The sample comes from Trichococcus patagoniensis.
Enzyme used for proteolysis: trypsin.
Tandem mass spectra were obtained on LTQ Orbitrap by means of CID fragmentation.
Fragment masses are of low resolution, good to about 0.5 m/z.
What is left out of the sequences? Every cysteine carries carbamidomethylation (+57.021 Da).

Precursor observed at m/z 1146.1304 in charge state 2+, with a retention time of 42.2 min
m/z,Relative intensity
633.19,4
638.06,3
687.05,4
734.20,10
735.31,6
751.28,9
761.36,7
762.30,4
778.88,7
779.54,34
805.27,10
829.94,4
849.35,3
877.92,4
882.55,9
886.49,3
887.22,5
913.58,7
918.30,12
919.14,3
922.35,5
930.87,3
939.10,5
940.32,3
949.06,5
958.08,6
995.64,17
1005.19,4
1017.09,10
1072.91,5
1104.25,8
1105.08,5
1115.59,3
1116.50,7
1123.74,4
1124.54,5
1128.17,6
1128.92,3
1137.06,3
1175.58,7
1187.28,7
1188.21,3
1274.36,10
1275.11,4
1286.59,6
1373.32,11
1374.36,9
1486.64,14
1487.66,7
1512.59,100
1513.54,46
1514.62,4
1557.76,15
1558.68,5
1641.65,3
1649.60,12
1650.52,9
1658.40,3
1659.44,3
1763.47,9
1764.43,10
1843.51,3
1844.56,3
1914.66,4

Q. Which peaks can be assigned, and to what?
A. 633.19 (y7), 734.20 (y8), 805.27 (y9), 918.30 (y10), 1017.09 (y11), 1116.50 (y12), 1286.59 (y14), 1512.59 (y16), 1649.60 (y17), 1763.47 (y18), 882.55 (y18^2), 995.64 (y20^2), 1005.19 (b9), 1104.25 (b10), 1175.58 (b11), 1274.36 (b12), 1373.32 (b13), 1486.64 (b14), 1557.76 (b15), 1914.66 (b20), 761.36 (b7-18), 1641.65 (b16-17), 751.28 (a7), 779.54 (b15^2 or b7), 1137.06 (p-18^2), 735.31 (y8 13C), 919.14 (y10 13C), 1105.08 (b10 13C), 1374.36 (b13 13C), 1487.66 (b14 13C), 1513.54 (y16 13C), 1558.68 (b15 13C), 1650.52 (y17 13C), 1764.43 (y18 13C)

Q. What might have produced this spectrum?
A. TAELINHPEVAVVLATGGAAMVK
ID confidence: 0.99

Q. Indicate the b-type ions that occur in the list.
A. b9, b10, b11, b12, b13, b14, b15 and b20.

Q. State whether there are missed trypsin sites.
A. No missed cleavages.

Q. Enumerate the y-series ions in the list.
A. y7, y8, y9, y10, y11, y12, y14, y16, y17, y18 and y20.

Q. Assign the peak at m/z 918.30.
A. m/z 918.30, ion y10, the last 10 residues (LATGGAAMVK), charge 1+.